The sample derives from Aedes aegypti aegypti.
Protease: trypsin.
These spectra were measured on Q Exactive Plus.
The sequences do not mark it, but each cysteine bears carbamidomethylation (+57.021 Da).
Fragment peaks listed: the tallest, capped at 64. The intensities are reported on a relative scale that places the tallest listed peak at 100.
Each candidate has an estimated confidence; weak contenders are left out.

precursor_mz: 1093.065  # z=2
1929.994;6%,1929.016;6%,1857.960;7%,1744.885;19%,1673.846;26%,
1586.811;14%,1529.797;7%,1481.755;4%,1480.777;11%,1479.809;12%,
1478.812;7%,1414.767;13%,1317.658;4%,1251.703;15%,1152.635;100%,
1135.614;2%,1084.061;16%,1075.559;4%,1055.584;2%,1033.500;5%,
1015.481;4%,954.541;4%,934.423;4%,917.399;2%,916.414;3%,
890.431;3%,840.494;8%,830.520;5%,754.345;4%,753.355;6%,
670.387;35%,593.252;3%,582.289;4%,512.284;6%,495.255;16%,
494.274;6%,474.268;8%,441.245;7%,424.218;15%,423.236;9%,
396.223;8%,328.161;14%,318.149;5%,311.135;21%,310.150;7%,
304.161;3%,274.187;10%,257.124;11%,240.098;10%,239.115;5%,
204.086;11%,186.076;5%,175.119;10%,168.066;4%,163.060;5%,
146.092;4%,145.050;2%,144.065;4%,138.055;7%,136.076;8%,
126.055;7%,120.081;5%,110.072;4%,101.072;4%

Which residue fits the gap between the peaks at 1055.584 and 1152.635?
The match is proline (P): gap 97.051, residue mass 97.053.

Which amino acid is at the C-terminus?
Arginine (R).

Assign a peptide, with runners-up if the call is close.
QQALASGDYVPTNGLPVGIER (very high, 99%)

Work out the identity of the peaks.
a1 (101.072) | imm. Y (136.076) | y1 (175.119) | b2-H2O (239.115) | b2-NH3 (240.098) | b2 (257.124) | y2 (304.161) | b3-H2O (310.150) | b3-NH3 (311.135) | b3 (328.161) | b4-H2O (423.236) | b4-NH3 (424.218) | b4 (441.245) | y4 (474.268) | b5-H2O (494.274) | b5-NH3 (495.255) | b5 (512.284) | b6-NH3 (582.289) | y6 (670.387) | b8-H2O (753.355) | y8 (840.494) | b9-H2O (916.414) | b9-NH3 (917.399) | b9 (934.423) | y9 (954.541) | b10-H2O (1015.481) | b10 (1033.500) | y10 (1055.584) | precursor-H2O++ (1084.061) | y11-NH3 (1135.614) | y11 (1152.635) | y12 (1251.703) | y13 (1414.767) | y14 (1529.797) | y15 (1586.811) | y16 (1673.846) | y17 (1744.885) | y18 (1857.960) | y19 (1929.016)

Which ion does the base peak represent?
mz=1152.635; ion=y11; description=the last 11 residues (PTNGLPVGIER), charge 1+

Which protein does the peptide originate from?
Protein yellow (AaeL_AAEL006830, Q174P5), residues 44 to 64; number of other genes with the same peptide: 1.